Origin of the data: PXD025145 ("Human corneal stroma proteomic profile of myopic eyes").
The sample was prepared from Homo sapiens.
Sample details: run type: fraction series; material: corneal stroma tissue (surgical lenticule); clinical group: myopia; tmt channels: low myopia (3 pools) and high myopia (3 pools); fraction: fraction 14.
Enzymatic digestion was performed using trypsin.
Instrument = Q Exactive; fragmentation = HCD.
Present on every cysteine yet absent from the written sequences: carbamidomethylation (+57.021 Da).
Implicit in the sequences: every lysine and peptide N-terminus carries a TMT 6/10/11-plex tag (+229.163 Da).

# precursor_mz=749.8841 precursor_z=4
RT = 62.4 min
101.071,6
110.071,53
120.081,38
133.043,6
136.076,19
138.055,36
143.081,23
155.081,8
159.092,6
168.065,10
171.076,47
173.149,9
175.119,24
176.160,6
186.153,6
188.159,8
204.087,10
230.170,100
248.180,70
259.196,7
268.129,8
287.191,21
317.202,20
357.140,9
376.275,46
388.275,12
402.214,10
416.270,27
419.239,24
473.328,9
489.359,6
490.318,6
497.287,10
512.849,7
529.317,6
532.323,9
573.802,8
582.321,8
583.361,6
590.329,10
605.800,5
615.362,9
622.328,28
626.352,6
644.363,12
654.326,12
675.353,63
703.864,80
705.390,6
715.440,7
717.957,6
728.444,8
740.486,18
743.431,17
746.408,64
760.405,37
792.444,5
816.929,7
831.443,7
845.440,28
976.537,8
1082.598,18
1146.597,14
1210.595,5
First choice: GPP(ox)GRP(ox)GLP(ox)GADGLP(ox)GPP(ox)GTM(ox)LM(ox)LPFR - 30%; GP(ox)P(ox)GRPGLP(ox)GADGLP(ox)GPP(ox)GTM(ox)LM(ox)LPFR - 10%
Positional isomers that this scan does not fully resolve.
Neutral mass: 2995.507 Da
Peak assignments (best match): {"230.170": "whole tag", "703.864": "b13++", "675.353": "b12++", "120.081": "Imm-F", "760.405": "b14++", "845.440": "b16++", "622.328": "y11-CH4SO++", "419.239": "y3", "175.119": "y1", "287.191": "b1", "1146.597": "y10-CH4SO", "654.326": "y11++", "497.287": "b3", "402.214": "y3-NH3", "532.323": "y4", "615.362": "y5-CH4SO", "357.140": "int P(ox)GAD", "728.444": "y6-CH4SO", "268.129": "int PP(ox)G", "582.321": "b10++", "976.537": "b8-NH3", "573.802": "y10-CH4SO++", "816.929": "b15++", "259.196": "a1", "605.800": "y10++", "792.444": "y6", "1210.595": "y10"}